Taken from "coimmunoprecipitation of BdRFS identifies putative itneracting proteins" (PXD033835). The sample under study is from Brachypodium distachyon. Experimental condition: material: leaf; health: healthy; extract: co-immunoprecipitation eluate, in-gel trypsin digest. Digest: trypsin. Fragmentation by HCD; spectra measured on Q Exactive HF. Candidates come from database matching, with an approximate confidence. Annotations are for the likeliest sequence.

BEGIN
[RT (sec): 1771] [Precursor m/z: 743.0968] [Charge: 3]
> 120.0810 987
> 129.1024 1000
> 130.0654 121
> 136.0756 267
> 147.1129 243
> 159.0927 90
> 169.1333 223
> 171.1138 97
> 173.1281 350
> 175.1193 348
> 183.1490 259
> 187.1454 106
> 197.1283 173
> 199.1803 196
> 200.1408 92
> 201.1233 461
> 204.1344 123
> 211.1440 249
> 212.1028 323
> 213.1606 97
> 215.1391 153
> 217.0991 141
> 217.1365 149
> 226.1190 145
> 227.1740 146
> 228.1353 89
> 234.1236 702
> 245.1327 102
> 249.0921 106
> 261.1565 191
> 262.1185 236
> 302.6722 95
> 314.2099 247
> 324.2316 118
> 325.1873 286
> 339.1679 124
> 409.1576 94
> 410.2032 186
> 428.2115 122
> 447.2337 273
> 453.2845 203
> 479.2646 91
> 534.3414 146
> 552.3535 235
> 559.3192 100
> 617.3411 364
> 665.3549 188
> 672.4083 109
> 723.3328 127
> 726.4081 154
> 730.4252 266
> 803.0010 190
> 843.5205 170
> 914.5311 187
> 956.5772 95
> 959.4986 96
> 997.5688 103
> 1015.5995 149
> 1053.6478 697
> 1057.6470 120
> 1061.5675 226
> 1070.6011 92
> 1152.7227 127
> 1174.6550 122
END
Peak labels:
| m/z | ion |
|---|---|
| 120.0810 | immonium F |
| 129.1024 | y(1)-H2O |
| 147.1129 | y(1) |
| 159.0927 | immonium W |
| 204.1344 | y(2) |
| 234.1236 | a(2) |
| 261.1565 | y(3) |
| 262.1185 | b(2) |
| 325.1873 | int. LPN |
| 409.1576 | b(3) |
| 447.2337 | y(4) |
| 453.2845 | int. PNIK |
| 552.3535 | int. PNIKV |
| 617.3411 | y(6) |
| 730.4252 | y(7) |
| 803.0010 | y(15)²⁺ |
| 843.5205 | y(8) |
| 1053.6478 | y(10) |
| 1152.7227 | y(11) |
Match: NFM(ox)TLPNIKVPLILGIWGGK
Confidence: 99%
Other contenders: none in contention
PTMs: oxidation on M3
Precursor mass error: +3.9 ppm
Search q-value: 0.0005
Precursor neutral mass: 2226.269 Da
Order not fixed by the main ion series: N1-F2, T4-L5, P6-K9, P11-L12, G15-I16